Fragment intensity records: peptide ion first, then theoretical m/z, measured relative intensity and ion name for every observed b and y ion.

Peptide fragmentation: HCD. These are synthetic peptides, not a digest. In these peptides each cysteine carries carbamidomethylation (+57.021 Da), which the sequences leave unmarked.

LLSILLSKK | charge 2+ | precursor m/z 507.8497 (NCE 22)
227.18,0.44 b2;394.77,0.22 y7++
588.41,0.11 y5;788.52,1.00 y7

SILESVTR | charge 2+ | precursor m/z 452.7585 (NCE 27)
175.12,0.02 y1;201.12,0.33 b2
276.17,0.02 y2;314.21,0.05 b3
352.70,0.06 y6++;375.24,0.03 y3
462.27,0.33 y4;591.31,0.41 y5
704.39,1.00 y6

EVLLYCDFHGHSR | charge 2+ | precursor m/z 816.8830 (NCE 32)
175.12,0.14 y1;229.12,0.88 b2
262.15,0.14 y2;342.20,0.47 b3
399.21,0.10 y3;455.29,0.09 b4
456.23,0.41 y4;589.74,0.34 y9++
646.29,0.10 y10++;702.83,0.30 y11++
740.36,0.42 y6;855.39,0.20 y7
1015.42,0.70 y8;1178.48,1.00 y9
1291.56,0.43 y10;1404.65,0.16 y11

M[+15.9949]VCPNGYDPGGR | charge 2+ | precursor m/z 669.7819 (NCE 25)
247.11,0.36 b2;386.21,0.77 y4
407.14,0.93 b3;466.71,0.06 y9++
501.24,0.08 y5;546.73,0.46 y10++
618.24,0.02 b5;664.30,0.05 y6
721.33,0.14 y7;835.37,0.04 y8
838.32,0.03 b7;932.42,1.00 y9
953.35,0.11 b8;1092.45,0.38 y10
1191.52,0.02 y11

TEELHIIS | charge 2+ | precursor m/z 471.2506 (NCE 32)
106.05,0.21 y1;110.07,0.47 imm(H)
219.13,0.15 y2;231.10,0.61 b2
305.65,0.21 b5++;360.14,0.16 b3
362.19,0.30 b6++;469.28,0.14 y4
473.22,0.11 b4;610.28,1.00 b5
711.40,0.17 y6;723.37,0.42 b6
840.45,0.10 y7

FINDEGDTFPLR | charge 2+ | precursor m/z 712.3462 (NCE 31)
175.12,0.34 y1;261.16,0.54 b2
288.20,0.09 y2;375.20,0.11 b3
385.26,0.84 y3;490.23,0.11 b4
532.32,0.27 y4;633.37,0.64 y5
748.40,0.19 y6;805.42,0.95 y7
934.46,0.56 y8;1049.49,0.50 y9
1163.53,1.00 y10

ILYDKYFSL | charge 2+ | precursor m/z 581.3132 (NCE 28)
132.10,0.08 y1;219.13,0.13 y2
227.18,0.38 b2;468.23,0.03 y7++
515.77,0.01 b8++;524.77,0.01 y8++
529.27,0.01 y4;657.36,0.07 y5
772.39,0.18 y6;796.42,0.04 b6
935.45,1.00 y7;943.49,0.07 b7
1030.52,0.06 b8;1048.54,0.21 y8

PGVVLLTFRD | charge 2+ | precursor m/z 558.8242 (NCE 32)
134.04,0.07 y1;155.08,0.81 b2
254.15,1.00 b3;290.15,0.05 y2
353.22,0.40 b4;437.21,0.10 y3
466.30,0.16 b5;492.31,0.03 b9++
538.26,0.40 y4;579.39,0.03 b6
651.35,0.69 y5;764.43,0.97 y6
863.50,0.83 y7;962.57,0.24 y8
1019.59,0.49 y9